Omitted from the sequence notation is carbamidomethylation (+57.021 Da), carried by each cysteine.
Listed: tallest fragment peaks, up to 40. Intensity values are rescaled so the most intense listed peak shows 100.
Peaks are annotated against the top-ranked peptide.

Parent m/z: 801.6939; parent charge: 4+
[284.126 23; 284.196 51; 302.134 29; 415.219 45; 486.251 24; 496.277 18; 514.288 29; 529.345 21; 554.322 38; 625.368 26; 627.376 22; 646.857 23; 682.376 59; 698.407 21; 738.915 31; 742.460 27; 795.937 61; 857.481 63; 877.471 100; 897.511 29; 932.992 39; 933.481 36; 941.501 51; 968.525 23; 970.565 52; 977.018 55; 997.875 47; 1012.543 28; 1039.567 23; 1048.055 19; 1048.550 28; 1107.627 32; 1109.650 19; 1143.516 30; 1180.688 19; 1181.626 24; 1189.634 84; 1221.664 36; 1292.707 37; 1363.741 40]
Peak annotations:
y15++	877.471
y22++	1189.634
y7+	857.481
y14++	795.937
y12++	682.376
y17++	977.018
y8+	970.565
b3+	284.196
y16++	941.501
y28+++	997.875
int. LATE	415.219
y12+	1363.741
y16-NH3++	932.992
y9++	554.322
y11+	1292.707
y10+	1221.664
y9+	1107.627
y13++	738.915
b5+	514.288
int. ATE	302.134
y18++	1012.543
y19++ M+1	1048.550
y6+	742.460
int. ATE-H2O	284.126
y11++	646.857
b6+	627.376
y4+	529.345
b7+	698.407
y19++	1048.055
b11+	1109.650
b12+	1180.688
b5-H2O+	496.277
Peptide matches:
  VLATEIAKPSVAAAQYNIAANHIDNVQIIR, secure, 99%
Modifications: none
Molecular formula: C142H235N41O43
Protein match: tRNA/tmRNA (uracil-C(5))-methyltransferase (trmA, Q8X723)
Residues: 235-264
Taxon: Escherichia coli
Order taken from the database: V1-L2, T4-E5, P9-V11, N25-V26, Q27-R30

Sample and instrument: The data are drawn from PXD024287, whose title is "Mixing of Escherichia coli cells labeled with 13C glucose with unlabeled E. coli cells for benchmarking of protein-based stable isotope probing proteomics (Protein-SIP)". Sampled organism(s): Escherichia coli. The sample: strain: K-12; material: cell pellet; medium: M9 minimal medium with glucose. Protein digestion was performed with trypsin. Instrument = Q Exactive Plus; fragmentation = HCD.